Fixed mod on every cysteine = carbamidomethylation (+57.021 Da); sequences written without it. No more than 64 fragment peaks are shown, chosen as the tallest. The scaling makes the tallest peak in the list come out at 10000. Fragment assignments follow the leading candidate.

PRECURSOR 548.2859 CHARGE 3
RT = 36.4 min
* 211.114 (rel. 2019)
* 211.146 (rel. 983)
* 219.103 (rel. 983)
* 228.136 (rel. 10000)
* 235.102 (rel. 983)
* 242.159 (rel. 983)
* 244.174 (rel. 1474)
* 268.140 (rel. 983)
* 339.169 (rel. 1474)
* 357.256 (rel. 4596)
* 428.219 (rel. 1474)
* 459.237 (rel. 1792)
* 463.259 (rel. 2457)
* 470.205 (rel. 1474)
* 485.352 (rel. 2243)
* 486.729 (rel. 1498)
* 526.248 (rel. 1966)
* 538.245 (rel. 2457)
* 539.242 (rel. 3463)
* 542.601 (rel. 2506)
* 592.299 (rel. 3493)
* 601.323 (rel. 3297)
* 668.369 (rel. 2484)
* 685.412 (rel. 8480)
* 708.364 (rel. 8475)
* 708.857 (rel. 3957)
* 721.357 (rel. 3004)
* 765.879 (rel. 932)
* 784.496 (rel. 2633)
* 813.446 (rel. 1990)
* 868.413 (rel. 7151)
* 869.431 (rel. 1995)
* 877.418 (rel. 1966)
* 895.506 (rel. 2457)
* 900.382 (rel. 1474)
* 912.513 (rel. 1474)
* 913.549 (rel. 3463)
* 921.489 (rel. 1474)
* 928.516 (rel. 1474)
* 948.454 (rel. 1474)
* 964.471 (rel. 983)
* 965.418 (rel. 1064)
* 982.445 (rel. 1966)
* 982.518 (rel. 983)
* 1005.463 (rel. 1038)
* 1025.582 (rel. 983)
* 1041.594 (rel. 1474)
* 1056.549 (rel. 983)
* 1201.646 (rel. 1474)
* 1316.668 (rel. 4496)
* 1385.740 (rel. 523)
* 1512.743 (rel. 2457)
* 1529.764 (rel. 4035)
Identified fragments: 357.256 -> y3; 485.352 -> y4; 685.412 -> y6; 784.496 -> y7; 913.549 -> y8; 1041.594 -> y9; 1201.646 -> y10; 601.323 -> y10 2+; 1316.668 -> y11; 708.364 -> y12 2+; 1529.764 -> y13; 228.136 -> b2; 592.299 -> y10-H2O 2+; 1512.743 -> y13-NH3; 211.114 -> b2-NH3; 542.601 -> p-NH3 3+; 211.146 -> int(PI); 428.219 -> int(QEVA)
Shortlist:
#1 LNVDCQEVAEKPIK | confident
Chemical formula: C70H119N19O24S | Calculated mass: 1641.8396 Da | Precursor mass error: -2.3 ppm | Intensity explained: 51% | Bonds covered: 10 of 13 | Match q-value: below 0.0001

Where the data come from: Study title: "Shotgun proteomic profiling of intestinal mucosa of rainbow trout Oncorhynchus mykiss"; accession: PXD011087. Species: Oncorhynchus mykiss. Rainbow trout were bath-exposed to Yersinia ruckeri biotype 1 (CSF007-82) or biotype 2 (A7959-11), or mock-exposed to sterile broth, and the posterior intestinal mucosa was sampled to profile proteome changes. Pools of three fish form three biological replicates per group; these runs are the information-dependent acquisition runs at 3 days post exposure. Conditions of this sample: material: posterior intestinal mucosa; treatment: mock exposure (sterile tryptic soya broth); time: 3 days post exposure; extract: FASP tryptic digest. Protease for the digest: trypsin. The mass spectrometer used for acquisition was TripleTOF 5600.